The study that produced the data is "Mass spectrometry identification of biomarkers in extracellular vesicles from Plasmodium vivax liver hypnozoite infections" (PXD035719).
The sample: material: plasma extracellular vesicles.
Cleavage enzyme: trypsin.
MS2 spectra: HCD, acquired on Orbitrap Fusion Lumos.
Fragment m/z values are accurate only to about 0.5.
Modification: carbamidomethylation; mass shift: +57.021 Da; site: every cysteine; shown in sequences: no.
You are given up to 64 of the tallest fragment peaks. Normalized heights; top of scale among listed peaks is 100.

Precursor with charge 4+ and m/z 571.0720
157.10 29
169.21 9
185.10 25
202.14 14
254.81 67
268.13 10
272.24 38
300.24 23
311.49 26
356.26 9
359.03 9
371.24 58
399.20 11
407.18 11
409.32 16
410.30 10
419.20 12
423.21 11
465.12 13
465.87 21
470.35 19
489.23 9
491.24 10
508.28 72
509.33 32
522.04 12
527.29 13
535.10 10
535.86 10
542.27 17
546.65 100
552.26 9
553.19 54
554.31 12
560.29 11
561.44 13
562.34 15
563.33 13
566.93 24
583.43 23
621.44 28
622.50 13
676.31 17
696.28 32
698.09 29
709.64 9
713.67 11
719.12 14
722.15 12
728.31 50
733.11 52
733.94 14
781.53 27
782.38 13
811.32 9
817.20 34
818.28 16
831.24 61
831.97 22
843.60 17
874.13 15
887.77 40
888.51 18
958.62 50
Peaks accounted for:
272.24	y2
371.24	y3
508.28	y4
254.81	y4++
621.44	y5
409.32	y7++
698.09	y12++
811.32	y14++
728.31	y19+++
676.31	b12++
733.11	b13++
781.53	b14++
831.24	b15++
887.77	b16++
157.10	y1-H2O
527.29	b10-H2O++
169.21	a2
465.87	y8++ or y12+++
566.93	prec-H2O++++
509.33	y4 iso1
622.50	y5 iso1
Top candidate: VPSYTLILPSLELPVLHVPR + a calcium ion in place of two protons (+37.947 Da) (site open) [toss-up]
Observed mass: 2280.259 Da